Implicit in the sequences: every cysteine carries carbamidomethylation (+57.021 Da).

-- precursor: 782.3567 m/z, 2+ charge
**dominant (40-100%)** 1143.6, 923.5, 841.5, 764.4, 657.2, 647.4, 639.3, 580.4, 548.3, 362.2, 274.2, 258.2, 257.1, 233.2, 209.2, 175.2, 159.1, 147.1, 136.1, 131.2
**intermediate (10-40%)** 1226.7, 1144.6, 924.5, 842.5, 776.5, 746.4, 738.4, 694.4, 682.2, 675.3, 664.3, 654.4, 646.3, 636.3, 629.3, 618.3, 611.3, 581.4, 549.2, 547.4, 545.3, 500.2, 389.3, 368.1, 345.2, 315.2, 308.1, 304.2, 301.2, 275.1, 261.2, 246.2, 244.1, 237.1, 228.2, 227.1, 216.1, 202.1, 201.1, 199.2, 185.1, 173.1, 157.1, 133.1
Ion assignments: y1+ = 147.1, y3+ = 362.2, y4+ = 548.3, y5+ = 647.4, y6+ = 776.5, y7+ = 923.5, y9+ = 1143.6, b2+ = 274.2, y3-NH3+ = 345.2, a2+ = 246.2, immonium Y = 136.1, immonium W = 159.1, y4+ 13C = 549.2, y7+ 13C = 924.5, y9+ 13C = 1144.6
Shortlist:
1) LCM[Oxidation]GYFEVWSQK (99%)
Mods: oxidation on M3 | Molecular formula: C71H102N16O20S2 | Theoretical neutral mass: 1562.6898 Da | Precursor mass error: +5.8 ppm | Matched intensity: 32% | Bond coverage: 8 of 11 | Protein: Nodulin-like domain-containing protein (Tb07.10C21.10, Q582K9) | Position in protein: 409-420

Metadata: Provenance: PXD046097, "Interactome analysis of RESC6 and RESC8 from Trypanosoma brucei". Biological source: Trypanosoma brucei. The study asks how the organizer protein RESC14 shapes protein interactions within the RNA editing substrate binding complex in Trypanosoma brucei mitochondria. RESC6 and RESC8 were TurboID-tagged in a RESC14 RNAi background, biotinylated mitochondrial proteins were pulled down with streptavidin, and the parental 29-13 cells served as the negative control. Recorded for this sample: strain: procyclic form 29-13; material: mitochondrial extract; extract: streptavidin pulldown of biotinylated proteins; genotype: parental (no TurboID). The peptides result from digestion with trypsin. The spectra come from Orbitrap Fusion Lumos, and fragmentation was by HCD. Fragment m/z values are accurate only to about 0.5.